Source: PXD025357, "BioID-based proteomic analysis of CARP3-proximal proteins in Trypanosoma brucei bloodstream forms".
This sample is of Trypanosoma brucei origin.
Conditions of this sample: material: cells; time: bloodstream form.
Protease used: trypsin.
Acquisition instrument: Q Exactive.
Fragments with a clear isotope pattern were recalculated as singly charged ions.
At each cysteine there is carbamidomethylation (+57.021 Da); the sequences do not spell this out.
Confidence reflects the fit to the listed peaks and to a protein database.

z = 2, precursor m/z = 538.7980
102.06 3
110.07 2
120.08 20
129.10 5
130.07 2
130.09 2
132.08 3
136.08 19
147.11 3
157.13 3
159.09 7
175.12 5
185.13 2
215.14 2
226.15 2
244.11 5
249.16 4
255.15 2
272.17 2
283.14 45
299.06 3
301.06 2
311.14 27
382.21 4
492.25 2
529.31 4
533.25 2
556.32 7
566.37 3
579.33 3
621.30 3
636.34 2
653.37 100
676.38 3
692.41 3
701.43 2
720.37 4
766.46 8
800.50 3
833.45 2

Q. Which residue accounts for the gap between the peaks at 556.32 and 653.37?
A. The separation is 97.05, consistent with proline (P) at residue mass 97.05.

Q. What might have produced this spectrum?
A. FYIPGVQPR
Confidence in the match: high
Runners-up: nothing close

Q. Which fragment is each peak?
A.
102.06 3 ?
110.07 2 ?
120.08 20 imm F
129.10 5 ?
130.07 2 ?
130.09 2 ?
132.08 3 ?
136.08 19 imm Y
147.11 3 ?
157.13 3 ?
159.09 7 ?
175.12 5 y1
185.13 2 ?
215.14 2 ?
226.15 2 ?
244.11 5 ?
249.16 4 ?
255.15 2 y2-NH3
272.17 2 y2
283.14 45 a2
299.06 3 ?
301.06 2 ?
311.14 27 b2
382.21 4 internal PGVQ
492.25 2 ?
529.31 4 ?
533.25 2 ?
556.32 7 y5
566.37 3 ?
579.33 3 ?
621.30 3 ?
636.34 2 y6-NH3
653.37 100 y6
676.38 3 ?
692.41 3 ?
701.43 2 ?
720.37 4 ?
766.46 8 y7
800.50 3 ?
833.45 2 ?